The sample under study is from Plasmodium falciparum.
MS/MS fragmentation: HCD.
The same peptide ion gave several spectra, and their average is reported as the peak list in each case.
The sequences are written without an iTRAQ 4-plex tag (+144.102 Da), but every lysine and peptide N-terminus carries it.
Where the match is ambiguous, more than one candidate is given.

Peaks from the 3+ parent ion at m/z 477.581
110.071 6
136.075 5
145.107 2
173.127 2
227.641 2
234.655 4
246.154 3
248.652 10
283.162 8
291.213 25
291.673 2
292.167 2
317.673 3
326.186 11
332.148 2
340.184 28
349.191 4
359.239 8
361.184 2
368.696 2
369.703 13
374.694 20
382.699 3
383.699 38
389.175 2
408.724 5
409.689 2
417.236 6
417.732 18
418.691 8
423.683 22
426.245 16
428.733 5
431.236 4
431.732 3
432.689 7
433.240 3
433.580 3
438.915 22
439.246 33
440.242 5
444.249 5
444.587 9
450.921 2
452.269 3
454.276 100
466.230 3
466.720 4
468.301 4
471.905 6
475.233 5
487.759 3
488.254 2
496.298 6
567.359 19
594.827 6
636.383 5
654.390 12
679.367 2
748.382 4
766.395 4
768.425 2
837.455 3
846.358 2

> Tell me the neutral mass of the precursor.
Neutral mass = 3 × (m/z − 1.00728) = 1429.721 Da.

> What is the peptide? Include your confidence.
TIHS[Phospho]NSIYK, 0.98

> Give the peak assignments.
110.07 Imm-H; 136.08 Imm-Y; 145.11 intact tag; 227.64 y2(2+); 246.15 b1; 248.65 b3(2+); 283.16 b4-98(2+); 291.21 y1; 332.15 b4(2+); 340.18 b5-98(2+); 359.24 b2; 383.70 b6-98(2+); 389.18 b5(2+); 423.68 b6-18(2+); 432.69 b6(2+); 440.24 b7-98(2+); 454.28 y2; 468.30 a3; 471.91 precursor-17(3+); 487.76 y7-98(2+); 488.25 y7-98(2+) isotope; 496.30 b3; 567.36 y3; 636.38 y4-18; 654.39 y4; 679.37 b5-98; 766.40 b6-98; 768.43 y5; 837.46 y6-98; 846.36 b6-18

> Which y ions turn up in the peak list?
y1, y2, y3, y4 and y5.